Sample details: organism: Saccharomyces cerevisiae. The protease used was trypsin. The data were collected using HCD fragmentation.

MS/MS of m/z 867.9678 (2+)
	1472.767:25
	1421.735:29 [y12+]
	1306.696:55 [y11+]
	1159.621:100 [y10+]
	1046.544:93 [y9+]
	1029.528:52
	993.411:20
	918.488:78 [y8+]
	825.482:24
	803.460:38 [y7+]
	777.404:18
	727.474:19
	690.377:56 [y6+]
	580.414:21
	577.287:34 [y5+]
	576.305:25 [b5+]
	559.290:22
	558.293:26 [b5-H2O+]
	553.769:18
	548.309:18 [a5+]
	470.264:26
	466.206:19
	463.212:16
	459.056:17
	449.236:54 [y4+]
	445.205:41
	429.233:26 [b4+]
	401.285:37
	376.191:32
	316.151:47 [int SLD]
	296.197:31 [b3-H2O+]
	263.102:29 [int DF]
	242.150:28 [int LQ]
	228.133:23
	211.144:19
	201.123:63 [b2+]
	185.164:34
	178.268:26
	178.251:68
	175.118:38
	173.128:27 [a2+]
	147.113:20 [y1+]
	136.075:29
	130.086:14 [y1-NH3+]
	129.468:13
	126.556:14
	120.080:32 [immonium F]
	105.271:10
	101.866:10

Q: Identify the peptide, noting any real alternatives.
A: LSLDFLQDILQSNTK
Confidence: 0.99

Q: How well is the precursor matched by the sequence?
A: The theoretical value, m/z 867.9673, yields a relative error of +0.6 ppm.